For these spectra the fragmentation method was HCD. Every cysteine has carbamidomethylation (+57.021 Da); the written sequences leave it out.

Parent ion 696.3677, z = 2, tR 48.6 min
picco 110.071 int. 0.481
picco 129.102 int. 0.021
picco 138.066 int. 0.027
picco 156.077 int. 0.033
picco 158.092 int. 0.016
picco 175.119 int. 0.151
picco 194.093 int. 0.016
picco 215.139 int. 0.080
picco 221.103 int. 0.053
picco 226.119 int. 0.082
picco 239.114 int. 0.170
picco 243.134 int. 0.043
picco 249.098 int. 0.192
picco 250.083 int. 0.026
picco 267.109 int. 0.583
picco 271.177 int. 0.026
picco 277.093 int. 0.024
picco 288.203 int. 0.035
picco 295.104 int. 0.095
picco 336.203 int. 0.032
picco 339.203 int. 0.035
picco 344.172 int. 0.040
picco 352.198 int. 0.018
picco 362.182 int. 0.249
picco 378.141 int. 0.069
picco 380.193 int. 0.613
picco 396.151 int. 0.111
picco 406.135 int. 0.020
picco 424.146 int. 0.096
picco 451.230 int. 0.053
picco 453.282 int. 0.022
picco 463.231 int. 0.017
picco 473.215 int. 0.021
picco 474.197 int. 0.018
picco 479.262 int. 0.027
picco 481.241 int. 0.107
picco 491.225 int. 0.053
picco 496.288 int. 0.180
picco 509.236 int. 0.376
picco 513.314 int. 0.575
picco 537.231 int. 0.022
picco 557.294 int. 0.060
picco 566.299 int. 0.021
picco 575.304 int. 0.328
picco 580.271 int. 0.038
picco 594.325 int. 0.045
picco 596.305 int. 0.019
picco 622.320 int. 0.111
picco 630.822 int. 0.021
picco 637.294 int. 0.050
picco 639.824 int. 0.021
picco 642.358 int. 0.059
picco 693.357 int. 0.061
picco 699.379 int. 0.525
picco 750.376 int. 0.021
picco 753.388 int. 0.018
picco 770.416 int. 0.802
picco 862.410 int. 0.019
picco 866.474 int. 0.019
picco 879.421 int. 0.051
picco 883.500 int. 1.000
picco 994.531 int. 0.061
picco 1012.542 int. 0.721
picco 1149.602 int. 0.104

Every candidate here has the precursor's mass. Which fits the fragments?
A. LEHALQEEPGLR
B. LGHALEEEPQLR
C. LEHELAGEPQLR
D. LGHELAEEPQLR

The answer is C. Series b and y, matched ions: 9 for A, 7 for B, 18 for C and 7 for D.

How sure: 99%
Fragment annotation: 110.071: immonium H, 158.092: y1-17, 175.119: y1, 215.139: a2, 226.119: internal PQ, 239.114: internal EH-28, 243.134: b2, 249.098: internal EH-18, 267.109: internal EH, 271.177: y2-17, 288.203: y2, 339.203: internal PQL, 352.198: a3, 362.182: b3-18, 378.141: internal EHE-18, 380.193: b3, 396.151: internal EHE, 451.230: internal HELA, 481.241: a4, 491.225: b4-18, 496.288: y4-17, 509.236: b4, 513.314: y4, 566.299: y10-18^2, 575.304: y10^2, 594.325: a5, 622.320: b5, 630.822: y11-18^2, 639.824: y11^2, 642.358: y5, 693.357: b6, 699.379: y6, 750.376: b7, 753.388: y7-17, 770.416: y7, 866.474: y8-17, 879.421: b8, 883.500: y8, 994.531: y9-18, 1012.542: y9, 1149.602: y10